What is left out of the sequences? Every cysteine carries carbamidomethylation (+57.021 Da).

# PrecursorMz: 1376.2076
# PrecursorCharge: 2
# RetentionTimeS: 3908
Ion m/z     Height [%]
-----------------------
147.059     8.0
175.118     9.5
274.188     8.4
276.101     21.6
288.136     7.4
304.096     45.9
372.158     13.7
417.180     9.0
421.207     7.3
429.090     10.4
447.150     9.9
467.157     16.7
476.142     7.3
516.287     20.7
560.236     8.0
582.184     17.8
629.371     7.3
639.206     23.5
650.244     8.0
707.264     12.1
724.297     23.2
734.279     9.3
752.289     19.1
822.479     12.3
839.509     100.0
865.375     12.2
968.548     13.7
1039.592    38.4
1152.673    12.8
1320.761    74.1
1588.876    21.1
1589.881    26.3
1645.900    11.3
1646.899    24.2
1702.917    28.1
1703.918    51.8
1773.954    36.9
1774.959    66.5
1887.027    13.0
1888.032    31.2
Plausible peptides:
#1 [Carbamyl]-MEYDGILIAGGPGNPALAEPLIQNVR (0.99)
Modifications: carbamylation on the N-terminus
Elemental formula: C121H195N33O38S
Calculated monoisotopic mass: 2750.4062 Da
Precursor mass error: -2.0 ppm
Explained intensity: 83%
Bonds covered: 19 of 25
From protein: Carbamoyl-phosphate synthase [ammonia], mitochondrial (CPS1, P31327)
Protein positions: 254-279
Annotation: 175.118 [y1] | 274.188 [y2] | 516.287 [y4] | 629.371 [y5] | 839.509 [y7] | 968.548 [y8] | 1039.592 [y9] | 1152.673 [y10] | 1320.761 [y12] | 1588.876 [y15] | 1645.900 [y16] | 1702.917 [y17] | 1773.954 [y18] | 1887.027 [y19] | 304.096 [b2] | 467.157 [b3] | 582.184 [b4] | 639.206 [b5] | 752.289 [b6] | 865.375 [b7] | 822.479 [y7-NH3] | 734.279 [b6-H2O] | 147.059 [a1] | 276.101 [a2] | 724.297 [a6] | 1589.881 [y15 iso1] | 1703.918 [y17 iso1] | 1774.959 [y18 iso1]

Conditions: Sample origin: Homo sapiens. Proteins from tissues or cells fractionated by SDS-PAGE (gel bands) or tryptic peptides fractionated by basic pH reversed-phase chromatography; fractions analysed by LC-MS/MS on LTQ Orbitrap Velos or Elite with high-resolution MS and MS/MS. Proteins were proteolysed with trypsin. Fragment ions were generated by HCD.